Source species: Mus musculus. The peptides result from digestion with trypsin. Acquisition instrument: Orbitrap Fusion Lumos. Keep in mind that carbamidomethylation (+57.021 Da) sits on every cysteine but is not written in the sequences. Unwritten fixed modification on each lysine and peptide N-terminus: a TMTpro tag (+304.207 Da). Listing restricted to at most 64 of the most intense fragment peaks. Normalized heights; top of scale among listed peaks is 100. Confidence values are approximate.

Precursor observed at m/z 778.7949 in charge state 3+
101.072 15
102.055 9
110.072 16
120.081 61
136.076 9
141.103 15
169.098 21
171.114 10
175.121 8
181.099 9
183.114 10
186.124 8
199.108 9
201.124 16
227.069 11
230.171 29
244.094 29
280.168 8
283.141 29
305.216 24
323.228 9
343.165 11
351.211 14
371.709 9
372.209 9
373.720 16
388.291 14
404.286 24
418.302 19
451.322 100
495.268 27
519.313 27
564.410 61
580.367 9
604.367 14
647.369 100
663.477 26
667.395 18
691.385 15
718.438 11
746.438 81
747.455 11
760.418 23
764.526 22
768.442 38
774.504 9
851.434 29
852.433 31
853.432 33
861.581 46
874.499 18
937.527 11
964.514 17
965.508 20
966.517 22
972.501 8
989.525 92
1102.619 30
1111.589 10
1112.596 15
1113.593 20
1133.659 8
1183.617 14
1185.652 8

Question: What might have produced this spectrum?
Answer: VDQVQDIVTGNPTVIK
Est. probability: 0.99

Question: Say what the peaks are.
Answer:
| m/z | ion |
|---|---|
| 451.322 | y1 |
| 647.369 | b3 |
| 989.525 | b6 |
| 746.438 | b4 |
| 564.410 | y2 |
| 861.581 | y5 |
| 1102.619 | b7 |
| 244.094 | DQ internal |
| 519.313 | b2 |
| 663.477 | y3 |
| 305.216 | whole tag |
| 404.286 | b1 |
| 764.526 | y4 |
| 874.499 | b5 |
| 201.124 | VT internal |
| 101.072 | immonium Q |
| 343.165 | DQV internal |
| 183.114 | VT-H2O internal |
| 171.114 | PT-CO internal |
| 181.099 | PT-H2O internal |
| 199.108 | PT internal |
| 972.501 | b6-NH3 |
Likely co-fragmented peptide: LGESCIFAPANVTSEK (3+, m/z 777.76): y2 580.367, b3 604.367, y3 667.395, y4 768.442, b5 851.434, b6 964.514, b7 1111.589